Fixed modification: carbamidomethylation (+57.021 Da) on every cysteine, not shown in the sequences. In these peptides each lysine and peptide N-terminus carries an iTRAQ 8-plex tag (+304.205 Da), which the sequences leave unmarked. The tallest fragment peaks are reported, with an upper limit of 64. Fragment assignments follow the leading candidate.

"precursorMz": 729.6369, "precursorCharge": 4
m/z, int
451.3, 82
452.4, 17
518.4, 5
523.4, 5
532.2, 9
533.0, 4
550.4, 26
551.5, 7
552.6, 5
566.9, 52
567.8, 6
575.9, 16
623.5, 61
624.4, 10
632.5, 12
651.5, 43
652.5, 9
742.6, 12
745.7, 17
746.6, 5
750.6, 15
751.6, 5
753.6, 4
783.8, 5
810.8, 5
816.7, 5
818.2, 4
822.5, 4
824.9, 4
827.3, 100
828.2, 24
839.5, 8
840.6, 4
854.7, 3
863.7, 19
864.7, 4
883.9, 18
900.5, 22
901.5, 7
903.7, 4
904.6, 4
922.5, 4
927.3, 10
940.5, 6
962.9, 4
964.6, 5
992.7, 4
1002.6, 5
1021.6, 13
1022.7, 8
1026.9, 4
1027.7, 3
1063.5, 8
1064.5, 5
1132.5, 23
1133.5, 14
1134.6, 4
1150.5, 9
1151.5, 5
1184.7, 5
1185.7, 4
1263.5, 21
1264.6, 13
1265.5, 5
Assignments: 451.3 y1+, 523.4 b2+, 550.4 y2+, 551.5 y2+ M+1, 575.9 b7++, 632.5 b8++, 651.5 y3+, 652.5 y3+ M+1, 742.6 b10++, 745.7 y12++, 750.6 y4+, 751.6 y4+ M+1, 753.6 b4+, 827.3 y13++, 863.7 y5+ or b13++, 883.9 y14++, 900.5 b5+, 901.5 b5+ M+1, 927.3 y15++, 992.7 y6+, 1063.5 b6+, 1064.5 b6+ M+1, 1132.5 b7-H2O+, 1133.5 b7-H2O+ M+1, 1150.5 b7+, 1151.5 b7+ M+1, 1263.5 b8+, 1264.6 b8+ M+1
First choice: FADDM[+15.9949]YSLYGGNAVVELVTVK
Probability correct: 99%
Competing matches: -
Monoisotopic mass: 2914.5248 Da | Intensity explained: 62% | Bond coverage: 13 of 20 | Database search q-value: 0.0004 | Protein match: Renin receptor (Atp6ap2, Q6AXS4) | Residues: 248-268 | Precursor neutral mass: 2914.518 Da

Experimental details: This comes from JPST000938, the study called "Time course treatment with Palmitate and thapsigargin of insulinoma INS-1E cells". The origin of the sample is Rattus rattus. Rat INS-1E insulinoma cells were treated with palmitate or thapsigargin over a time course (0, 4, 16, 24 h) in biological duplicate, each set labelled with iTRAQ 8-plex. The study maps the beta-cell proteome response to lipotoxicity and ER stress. Sample conditions: material: INS-1E insulinoma cells; strain: INS-1E. The peptides come from proteins digested with trypsin. Note that the data were acquired on LTQ Orbitrap Velos with CID fragmentation. MS2 resolution: low (0.5 m/z tolerance).